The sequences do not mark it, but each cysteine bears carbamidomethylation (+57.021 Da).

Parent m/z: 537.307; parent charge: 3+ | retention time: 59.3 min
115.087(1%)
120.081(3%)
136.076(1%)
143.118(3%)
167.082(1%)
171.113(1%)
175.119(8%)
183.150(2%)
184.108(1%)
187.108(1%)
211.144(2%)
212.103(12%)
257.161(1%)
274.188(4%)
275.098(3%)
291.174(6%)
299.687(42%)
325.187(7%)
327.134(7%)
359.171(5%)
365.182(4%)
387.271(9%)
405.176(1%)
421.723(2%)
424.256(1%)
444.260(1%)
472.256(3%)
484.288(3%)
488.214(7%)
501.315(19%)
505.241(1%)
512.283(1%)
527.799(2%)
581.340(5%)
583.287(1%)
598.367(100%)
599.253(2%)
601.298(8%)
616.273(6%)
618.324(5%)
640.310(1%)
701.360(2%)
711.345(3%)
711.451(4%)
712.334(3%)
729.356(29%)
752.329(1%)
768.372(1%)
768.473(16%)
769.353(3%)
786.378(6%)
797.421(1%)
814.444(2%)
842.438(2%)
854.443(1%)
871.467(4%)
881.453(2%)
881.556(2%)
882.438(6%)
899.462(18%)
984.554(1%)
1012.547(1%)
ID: IPNFEQLGLPNIVR
Confidence: high, 98%
Theoretical neutral mass: 1608.8988 Da
Explained intensity: 89%
Bonds covered: 12 of 13
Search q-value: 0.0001
Protein match: Twitching motility protein (pilT, P74463)
Position in protein: 107-120
Protein's organism: Synechocystis sp.
Fragment assignments:
- Imm-F, 120.081
- int. LG-CO, 143.118
- int. LG, 171.113
- y(1), 175.119
- a(2), 183.150
- int. PN-CO, 184.108
- b(2), 211.144
- int. PN, 212.103
- y(2)-NH3, 257.161
- y(2), 274.188
- y(5)-NH3++, 291.174
- y(5)++, 299.687
- b(3), 325.187
- int. PNF, 359.171
- y(3), 387.271
- int. FEQ, 405.176
- int. PNIV, 424.256
- a(4), 444.260
- b(4), 472.256
- y(4)-NH3, 484.288
- int. PNFE, 488.214
- y(4), 501.315
- y(5)-NH3, 581.340
- b(5)-H2O, 583.287
- y(5), 598.367
- b(5), 601.298
- int. PNFEQ, 616.273
- a(6), 701.360
- b(6)-H2O, 711.345
- y(6), 711.451
- b(6)-NH3, 712.334
- b(6), 729.356
- y(7), 768.473
- a(7), 814.444
- b(7), 842.438
- a(8), 871.467
- b(8)-H2O, 881.453
- y(8), 881.556
- b(8)-NH3, 882.438
- b(8), 899.462
- a(9), 984.554
- b(9), 1012.547

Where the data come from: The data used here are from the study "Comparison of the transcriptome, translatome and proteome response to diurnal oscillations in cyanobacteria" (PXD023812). Material from Synechocystis sp. PCC 6803 substr. GT-I was analysed. Sample conditions: strain: PCC 6803 substrain GT-I; material: cells; medium: BG-11; setting: turbidostat photobioreactor, artificial day-night light regime, 7% CO2. The protease used was trypsin. The peptide ions were fragmented by HCD; the mass spectrometer was Q Exactive HF.